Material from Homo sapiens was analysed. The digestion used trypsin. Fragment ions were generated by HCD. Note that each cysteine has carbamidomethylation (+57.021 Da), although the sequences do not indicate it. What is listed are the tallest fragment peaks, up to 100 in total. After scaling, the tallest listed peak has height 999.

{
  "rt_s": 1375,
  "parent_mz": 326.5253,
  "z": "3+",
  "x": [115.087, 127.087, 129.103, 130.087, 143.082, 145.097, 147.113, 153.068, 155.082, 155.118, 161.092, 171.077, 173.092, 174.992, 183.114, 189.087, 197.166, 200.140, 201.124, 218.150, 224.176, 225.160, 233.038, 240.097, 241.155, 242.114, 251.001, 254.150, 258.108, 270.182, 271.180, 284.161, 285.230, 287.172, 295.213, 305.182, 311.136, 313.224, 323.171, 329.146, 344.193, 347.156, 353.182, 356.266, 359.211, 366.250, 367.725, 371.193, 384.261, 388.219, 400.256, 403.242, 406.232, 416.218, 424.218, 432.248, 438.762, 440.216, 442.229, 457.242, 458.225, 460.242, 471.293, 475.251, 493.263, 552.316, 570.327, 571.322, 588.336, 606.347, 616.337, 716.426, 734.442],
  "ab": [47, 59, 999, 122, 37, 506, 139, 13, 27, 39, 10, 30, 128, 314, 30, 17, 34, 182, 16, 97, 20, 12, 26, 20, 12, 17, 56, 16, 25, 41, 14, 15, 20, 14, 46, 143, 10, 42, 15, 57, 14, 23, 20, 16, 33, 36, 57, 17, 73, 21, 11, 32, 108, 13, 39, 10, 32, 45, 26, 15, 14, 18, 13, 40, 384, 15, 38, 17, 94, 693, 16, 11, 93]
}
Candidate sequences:
1. TAAKLSTSAK - 99%
Mods: none
Formula: C41H76N12O15
Precursor error: -1.3 ppm
Cleavages seen: 9 of 9
Protein match: Ubiquitin-conjugating enzyme E2 E2 (UBE2E2, Q96LR5)
Residues: 49-58
Taxon: Homo sapiens
Observed mass: 976.554 Da
Order taken from the database: none
Annotation: 115.087 int(AA-CO), 129.103 y_1-H2O+, 130.087 y_1-NH3+, 143.082 int(AA), 145.097 a_2+, 147.113 y_1+, 155.082 b_2-H2O+, 161.092 int(ST-CO), 171.077 int(ST-H2O), 173.092 b_2+, 189.087 int(ST), 200.140 y_2-H2O+, 201.124 y_2-NH3+, 218.150 y_2+, 287.172 y_3-H2O+, 305.182 y_3+, 313.224 int(AKL), 347.156 int(STSA), 359.211 y_7-NH3++, 367.725 y_7++, 384.261 int(AAKL), 388.219 y_4-H2O+, 400.256 int(AKLS), 403.242 y_8++, 406.232 y_4+, 438.762 y_9++, 475.251 y_5-H2O+, 493.263 y_5+, 588.336 y_6-H2O+, 606.347 y_6+, 716.426 y_7-H2O+, 734.442 y_7+